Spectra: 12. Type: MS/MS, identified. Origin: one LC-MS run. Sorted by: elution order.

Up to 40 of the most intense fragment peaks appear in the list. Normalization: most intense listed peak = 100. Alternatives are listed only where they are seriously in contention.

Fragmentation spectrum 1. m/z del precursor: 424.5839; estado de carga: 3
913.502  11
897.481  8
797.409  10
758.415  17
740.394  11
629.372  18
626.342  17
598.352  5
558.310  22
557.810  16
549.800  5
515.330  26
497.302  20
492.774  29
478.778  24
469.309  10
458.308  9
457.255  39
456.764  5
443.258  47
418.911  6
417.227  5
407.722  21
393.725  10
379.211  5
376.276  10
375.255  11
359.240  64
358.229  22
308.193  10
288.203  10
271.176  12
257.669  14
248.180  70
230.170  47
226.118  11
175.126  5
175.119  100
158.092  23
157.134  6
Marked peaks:
- y1, 175.119
- y2, 288.203
- y3, 359.240
- y4, 458.308
- y5, 515.330
- y6, 629.372
- y7, 758.415
- b1, 358.229
- b2^2+, 257.669
- b4^2+, 379.211
- b5^2+, 407.722
- b6, 913.502
- b6^2+, 457.255
- b7^2+, 492.774
- y1-NH3, 158.092
- y2-NH3, 271.176
- y8-NH3, 897.481
- b2-NH3, 497.302
- b3-NH3, 626.342
- b4-NH3, 740.394
- b5-NH3, 797.409
- precursor-NH3^3+, 418.911
- whole tag, 230.170
Best hit: [TMT6plex]-QRENGVALR (confidence 0.99)
Calculated monoisotopic mass: 1270.7309 Da
Explained intensity: 66%
Protein match: 4'-phosphopantetheine phosphatase (PANK4, Q9NVE7)
Taxon: Homo sapiens
Stretches of unproven order: none

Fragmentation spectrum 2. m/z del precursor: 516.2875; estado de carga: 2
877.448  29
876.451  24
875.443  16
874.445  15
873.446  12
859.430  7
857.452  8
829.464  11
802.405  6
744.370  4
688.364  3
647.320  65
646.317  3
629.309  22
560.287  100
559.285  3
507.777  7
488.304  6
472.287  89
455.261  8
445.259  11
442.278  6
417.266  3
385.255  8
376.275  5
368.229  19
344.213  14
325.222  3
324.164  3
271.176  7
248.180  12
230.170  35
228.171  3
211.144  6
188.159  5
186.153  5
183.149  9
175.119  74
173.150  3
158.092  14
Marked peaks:
- y1, 175.119
- y3, 385.255
- y4, 472.287
- y6, 688.364
- b1, 344.213
- b3, 560.287
- b4, 647.320
- b5, 744.370
- b6, 857.452
- y1-NH3, 158.092
- y2-NH3, 271.176
- y3-NH3, 368.229
- y4-NH3, 455.261
- b4-H2O, 629.309
- a2, 445.259
- a6, 829.464
- precursor-NH3^2+, 507.777
- int PI-CO, 183.149
- int PI, 211.144
- whole tag, 230.170
Best hit: [TMT6plex]-NESSPIR (confidence 0.90)
Calculated monoisotopic mass: 1030.5610 Da
Explained intensity: 75%
Protein match: M-phase phosphoprotein 9 (MPHOSPH9, Q99550)
Taxon: Homo sapiens
Stretches of unproven order: E2-S3

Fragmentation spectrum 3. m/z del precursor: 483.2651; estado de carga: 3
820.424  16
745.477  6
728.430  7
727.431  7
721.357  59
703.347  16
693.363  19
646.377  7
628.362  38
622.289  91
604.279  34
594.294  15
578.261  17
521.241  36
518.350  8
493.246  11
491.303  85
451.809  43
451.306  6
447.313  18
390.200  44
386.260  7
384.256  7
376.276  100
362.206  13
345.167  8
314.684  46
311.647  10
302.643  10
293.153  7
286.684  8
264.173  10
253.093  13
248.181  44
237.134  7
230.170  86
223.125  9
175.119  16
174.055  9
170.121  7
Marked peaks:
- y1, 376.276
- y2, 491.303
- y3, 628.362
- y3^2+, 314.684
- y4, 727.431
- b1, 390.200
- b2, 521.241
- b3, 622.289
- b4, 721.357
- b5, 820.424
- b3-H2O, 604.279
- b4-H2O, 703.347
- a1, 362.206
- a2, 493.246
- a3, 594.294
- a4, 693.363
- int VH, 237.134
- int HD, 253.093
- whole tag, 230.170
Best hit: [TMT6plex]-C[Carbamidomethyl]MTVVHDK[TMT6plex] (confidence 0.99)
Calculated monoisotopic mass: 1446.7729 Da
Explained intensity: 74%
Protein match: C-Jun-amino-terminal kinase-interacting protein 4 (SPAG9, O60271)
Taxon: Homo sapiens
Stretches of unproven order: none

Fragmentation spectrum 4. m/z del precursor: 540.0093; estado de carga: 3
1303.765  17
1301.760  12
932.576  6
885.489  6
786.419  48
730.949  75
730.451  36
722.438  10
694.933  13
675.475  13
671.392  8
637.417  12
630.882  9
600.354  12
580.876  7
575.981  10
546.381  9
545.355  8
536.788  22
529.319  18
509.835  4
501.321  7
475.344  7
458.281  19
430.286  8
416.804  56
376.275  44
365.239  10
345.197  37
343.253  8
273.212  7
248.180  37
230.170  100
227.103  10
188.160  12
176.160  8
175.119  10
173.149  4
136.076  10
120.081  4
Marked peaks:
- y1, 376.275
- y3^2+, 416.804
- y5^2+, 509.835
- y6^2+, 545.355
- y7^2+, 580.876
- y8^2+, 637.417
- b1, 345.197
- b2, 458.281
- b3, 529.319
- b4, 600.354
- b5, 671.392
- b6, 786.419
- b7, 885.489
- a2, 430.286
- a3, 501.321
- whole tag, 230.170
Best hit: [TMT6plex]-DLAAADVK[TMT6plex]K[TMT6plex] (confidence 0.99)
Calculated monoisotopic mass: 1617.0070 Da
Explained intensity: 52%
Protein match: Synaptotagmin-like protein 2 (SYTL2, Q9HCH5)
Taxon: Homo sapiens
Stretches of unproven order: none

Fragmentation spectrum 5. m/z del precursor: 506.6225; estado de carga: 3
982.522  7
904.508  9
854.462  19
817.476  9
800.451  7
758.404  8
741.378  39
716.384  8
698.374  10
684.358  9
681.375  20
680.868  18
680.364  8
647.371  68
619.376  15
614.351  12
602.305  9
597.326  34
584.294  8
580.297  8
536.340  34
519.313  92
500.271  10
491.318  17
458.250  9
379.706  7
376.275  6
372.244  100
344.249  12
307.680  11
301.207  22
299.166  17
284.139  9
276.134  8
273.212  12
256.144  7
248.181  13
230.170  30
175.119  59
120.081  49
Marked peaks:
- y1, 175.119
- y4, 614.351
- y4^2+, 307.680
- y6, 758.404
- y6^2+, 379.706
- b1, 301.207
- b2, 372.244
- b3, 519.313
- b4, 647.371
- b6, 817.476
- b7, 904.508
- y4-NH3, 597.326
- y4-NH3^2+, 299.166
- y5-NH3, 684.358
- y6-NH3, 741.378
- y7-NH3, 854.462
- y8-NH3, 982.522
- b6-NH3, 800.451
- a1, 273.212
- a2, 344.249
- a3, 491.318
- a4, 619.376
- int PW-CO, 256.144
- int FQ, 276.134
- int PW, 284.139
- imm(F), 120.081
- whole tag, 230.170
Best hit: [TMT6plex]-AAFQLGSPWRR (confidence 0.99)
Calculated monoisotopic mass: 1516.8466 Da
Explained intensity: 81%
Protein match: Aldehyde dehydrogenase, mitochondrial (ALDH2, P05091)
Taxon: Homo sapiens
Stretches of unproven order: P8-R10

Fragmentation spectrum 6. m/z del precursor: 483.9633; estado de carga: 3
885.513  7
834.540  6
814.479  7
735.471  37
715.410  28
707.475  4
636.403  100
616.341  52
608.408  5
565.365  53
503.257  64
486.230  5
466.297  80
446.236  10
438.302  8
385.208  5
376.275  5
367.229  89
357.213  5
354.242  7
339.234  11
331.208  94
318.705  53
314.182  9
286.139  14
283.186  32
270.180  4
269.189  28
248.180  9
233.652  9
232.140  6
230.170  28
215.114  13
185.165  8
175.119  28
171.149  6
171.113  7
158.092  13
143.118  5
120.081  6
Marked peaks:
- y1, 175.119
- y2, 232.140
- y3, 331.208
- y4, 446.236
- y5, 503.257
- y6, 616.341
- y7, 715.410
- y8, 814.479
- y9, 885.513
- b1, 367.229
- b2, 466.297
- b2^2+, 233.652
- b3, 565.365
- b3^2+, 283.186
- b4, 636.403
- b4^2+, 318.705
- b5, 735.471
- b6, 834.540
- y1-NH3, 158.092
- y2-NH3, 215.114
- y3-NH3, 314.182
- y5-NH3, 486.230
- a1, 339.234
- a2, 438.302
- a4, 608.408
- a5, 707.475
- int VA-CO, 143.118
- int VA, 171.113
- int VVA, 270.180
- int LGD, 286.139
- int VLGD, 385.208
- whole tag, 230.170
Best hit: [TMT6plex]-HVVAVVLGDVGR (confidence 0.99)
Calculated monoisotopic mass: 1448.8666 Da
Explained intensity: 92%
Protein match: Chitobiosyldiphosphodolichol beta-mannosyltransferase (ALG1, Q9BT22)
Taxon: Homo sapiens
Stretches of unproven order: none

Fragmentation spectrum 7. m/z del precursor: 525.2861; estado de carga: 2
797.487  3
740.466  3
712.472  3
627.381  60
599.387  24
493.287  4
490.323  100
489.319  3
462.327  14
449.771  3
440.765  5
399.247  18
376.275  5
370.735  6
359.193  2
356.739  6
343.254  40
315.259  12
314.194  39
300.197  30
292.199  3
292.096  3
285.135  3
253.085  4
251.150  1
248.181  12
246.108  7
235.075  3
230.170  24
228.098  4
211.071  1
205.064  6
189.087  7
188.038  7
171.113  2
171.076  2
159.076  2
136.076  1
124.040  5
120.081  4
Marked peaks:
- y2, 253.085
- b1, 343.254
- b2, 490.323
- b3, 627.381
- b4, 740.466
- b4^2+, 370.735
- b5, 797.487
- b5^2+, 399.247
- y2-CH4SO, 189.087
- y2-H2O, 235.075
- y3-CH4SO, 246.108
- y3-H2O, 292.096
- y4-CH4SO, 359.193
- a1, 315.259
- a2, 462.327
- a3, 599.387
- a4, 712.472
- precursor-CH4SO^2+, 493.287
- int LG, 171.113
- int GM[Oxidation], 205.064
- int HL, 251.150
- int FH, 285.135
- imm(F), 120.081
- whole tag, 230.170
Best hit: [TMT6plex]-LFHLGM[Oxidation]S (confidence 0.98)
Calculated monoisotopic mass: 1048.5578 Da
Explained intensity: 73%
Protein match: Sulfide:quinone oxidoreductase, mitochondrial (SQOR, Q9Y6N5)
Taxon: Homo sapiens
Stretches of unproven order: M6-S7

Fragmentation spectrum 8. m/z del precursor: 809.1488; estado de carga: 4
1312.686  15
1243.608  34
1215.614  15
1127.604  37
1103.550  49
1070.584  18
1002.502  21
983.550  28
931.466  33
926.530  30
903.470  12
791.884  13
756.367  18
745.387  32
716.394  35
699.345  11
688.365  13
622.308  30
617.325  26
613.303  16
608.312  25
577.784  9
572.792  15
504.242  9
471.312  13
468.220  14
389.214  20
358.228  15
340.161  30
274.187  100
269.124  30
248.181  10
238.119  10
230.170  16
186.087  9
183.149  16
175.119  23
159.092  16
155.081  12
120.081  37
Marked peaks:
- y1, 175.119
- y2, 274.187
- y3, 389.214
- y4, 504.242
- y5, 617.325
- y6, 716.394
- y8, 926.530
- y9, 983.550
- y10, 1070.584
- y11, 1127.604
- y13, 1312.686
- b1, 358.228
- b2, 471.312
- b4, 688.365
- b5, 745.387
- b6, 931.466
- b7, 1002.502
- b10-CH4SO, 1243.608
- a6, 903.470
- int PG, 155.081
- int NA, 186.087
- int PGN, 269.124
- int APGN, 340.161
- int PGNAQ, 468.220
- imm(F), 120.081
- imm(W), 159.092
- whole tag, 230.170
Best hit: [TMT6plex]-QLGC[Carbamidomethyl]GWAM[Oxidation]SAPGNAQFGQGSGPIVLDDVR (confidence 0.98)
Calculated monoisotopic mass: 3232.5597 Da
Explained intensity: 74%
Protein match: Scavenger receptor cysteine-rich domain-containing protein DMBT1 (DMBT1, Q9UGM3)
Taxon: Homo sapiens
Stretches of unproven order: G3-C4, M8-F16, G17-Q18, P22-I23

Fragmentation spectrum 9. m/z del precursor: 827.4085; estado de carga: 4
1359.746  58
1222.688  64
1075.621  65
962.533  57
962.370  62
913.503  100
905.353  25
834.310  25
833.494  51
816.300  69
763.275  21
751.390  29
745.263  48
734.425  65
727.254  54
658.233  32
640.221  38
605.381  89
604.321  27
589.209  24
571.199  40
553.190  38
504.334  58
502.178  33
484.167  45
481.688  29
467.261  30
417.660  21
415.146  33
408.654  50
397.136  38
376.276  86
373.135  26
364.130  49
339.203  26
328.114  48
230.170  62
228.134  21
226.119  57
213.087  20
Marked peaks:
- y1, 376.276
- y2, 504.334
- y3, 605.381
- y4, 734.425
- y5, 833.494
- y6, 962.533
- y7, 1075.621
- y8, 1222.688
- y9, 1359.746
- y13^2+, 913.503
- y27^4+, 751.390
- b3-CH4SO, 328.114
- b4-CH4SO, 415.146
- b5-CH4SO, 502.178
- b6-CH4SO, 589.209
- b8-CH4SO, 763.275
- b9-CH4SO, 834.310
- b10-CH4SO, 905.353
- b11-CH4SO, 962.370
- int GLG, 228.134
- int PQL, 339.203
- int PQLQ, 467.261
- int PQLQH, 604.321
- whole tag, 230.170
Best hit: [Acetyl]-M[Oxidation]DSSSSSSAAGLGAVDPQLQHFIEVETQK[TMT6plex] (confidence 0.90)
Calculated monoisotopic mass: 3305.5925 Da
Explained intensity: 64%
Protein match: Mitochondrial import inner membrane translocase subunit Tim8 A (TIMM8A, O60220)
Taxon: Homo sapiens
Stretches of unproven order: M1-D2, S3-D16, P17-Q20

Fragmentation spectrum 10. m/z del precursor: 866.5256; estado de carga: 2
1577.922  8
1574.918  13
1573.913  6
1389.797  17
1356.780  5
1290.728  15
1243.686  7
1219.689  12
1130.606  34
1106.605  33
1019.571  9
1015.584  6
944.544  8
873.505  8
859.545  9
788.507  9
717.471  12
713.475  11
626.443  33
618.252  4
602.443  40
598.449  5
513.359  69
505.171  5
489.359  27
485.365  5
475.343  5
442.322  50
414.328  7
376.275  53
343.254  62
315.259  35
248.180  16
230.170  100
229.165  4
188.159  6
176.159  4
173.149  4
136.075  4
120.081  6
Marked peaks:
- y1, 376.275
- y2, 489.359
- y3, 602.443
- y4, 717.471
- y5, 788.507
- y6, 859.545
- y7, 1019.571
- y8, 1106.605
- y9, 1219.689
- y10, 1290.728
- y11, 1389.797
- b1, 343.254
- b2, 442.322
- b3, 513.359
- b4, 626.443
- b5, 713.475
- b6, 873.505
- b7, 944.544
- b8, 1015.584
- b9, 1130.606
- b10, 1243.686
- b11, 1356.780
- a1, 315.259
- a2, 414.328
- a3, 485.365
- a4, 598.449
- whole tag, 230.170
Best hit: [TMT6plex]-IVAISC[Carbamidomethyl]AADILK[TMT6plex] (confidence 0.99)
Calculated monoisotopic mass: 1731.0370 Da
Explained intensity: 89%
Protein match: Proteasome adapter and scaffold protein ECM29 (ECPAS, Q5VYK3)
Taxon: Homo sapiens
Stretches of unproven order: none

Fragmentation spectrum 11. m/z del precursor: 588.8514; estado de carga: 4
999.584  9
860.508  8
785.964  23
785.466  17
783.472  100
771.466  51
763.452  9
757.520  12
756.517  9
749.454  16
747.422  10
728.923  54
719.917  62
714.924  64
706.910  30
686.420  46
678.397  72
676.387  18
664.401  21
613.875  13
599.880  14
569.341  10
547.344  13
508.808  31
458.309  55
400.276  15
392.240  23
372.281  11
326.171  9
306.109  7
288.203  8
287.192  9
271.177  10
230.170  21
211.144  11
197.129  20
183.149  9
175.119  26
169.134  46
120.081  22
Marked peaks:
- y1, 175.119
- y2, 288.203
- y4, 458.309
- y6, 686.420
- y7, 783.472
- y7^2+, 392.240
- b1, 287.192
- b2, 400.276
- b3, 547.344
- b4, 676.387
- b5, 747.422
- b6, 860.508
- b7^2+, 508.808
- b9^2+, 613.875
- b10^2+, 678.397
- b11^2+, 728.923
- b12^2+, 785.466
- y2-NH3, 271.177
- y5-H2O, 569.341
- b7-NH3, 999.584
- b11-H2O^2+, 719.917
- a2, 372.281
- int PV-CO, 169.134
- int PL-CO, 183.149
- int PV, 197.129
- int PL, 211.144
- int PVE, 326.171
- imm(F), 120.081
- whole tag, 230.170
- b12^2+ iso1, 785.964
Best hit: [TMT6plex]-GIFEALRPLETLPVEGLIR (confidence 0.99)
Calculated monoisotopic mass: 2351.3780 Da
Explained intensity: 77%
Protein match: Cytoplasmic dynein 1 heavy chain 1 (DYNC1H1, Q14204)
Taxon: Homo sapiens
Stretches of unproven order: P8-L9, V14-E15, G16-L17

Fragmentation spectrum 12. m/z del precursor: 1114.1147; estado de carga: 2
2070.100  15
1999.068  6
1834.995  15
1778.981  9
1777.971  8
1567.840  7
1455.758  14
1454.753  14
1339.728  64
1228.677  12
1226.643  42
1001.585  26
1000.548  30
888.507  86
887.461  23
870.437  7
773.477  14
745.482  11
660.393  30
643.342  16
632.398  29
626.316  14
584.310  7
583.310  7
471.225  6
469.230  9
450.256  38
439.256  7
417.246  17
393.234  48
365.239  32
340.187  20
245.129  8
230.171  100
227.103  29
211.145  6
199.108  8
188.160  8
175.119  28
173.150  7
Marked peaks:
- y1, 175.119
- y3, 417.246
- y5, 643.342
- y7, 887.461
- y8, 1000.548
- y10, 1226.643
- y11, 1339.728
- y12, 1454.753
- y13, 1567.840
- y15, 1777.971
- y16, 1834.995
- b1, 393.234
- b2, 450.256
- b4, 660.393
- b5, 773.477
- b6, 888.507
- b7, 1001.585
- y5-NH3, 626.316
- y7-NH3, 870.437
- a1, 365.239
- a4, 632.398
- a5, 745.482
- int PE-CO, 199.108
- int PL, 211.145
- int PE, 227.103
- int PF, 245.129
- int LPE, 340.187
- int PLLD, 439.256
- int PELE, 469.230
- int PFPE, 471.225
- int PELPF, 584.310
- whole tag, 230.171
- y12 iso1, 1455.758
- y15 iso1, 1778.981
Best hit: [TMT6plex]-YGPLLDLPELPFPELER (confidence 0.99)
Calculated monoisotopic mass: 2226.2139 Da
Explained intensity: 94%
Protein match: Remodeling and spacing factor 1 (RSF1, Q96T23)
Taxon: Homo sapiens
Stretches of unproven order: P3-L4, P8-E9, P11-F12, P13-E14, L15-E16

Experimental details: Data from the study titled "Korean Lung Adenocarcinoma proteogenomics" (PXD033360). Material from Homo sapiens was analysed. Digestion: trypsin. Setup: Q Exactive, HCD.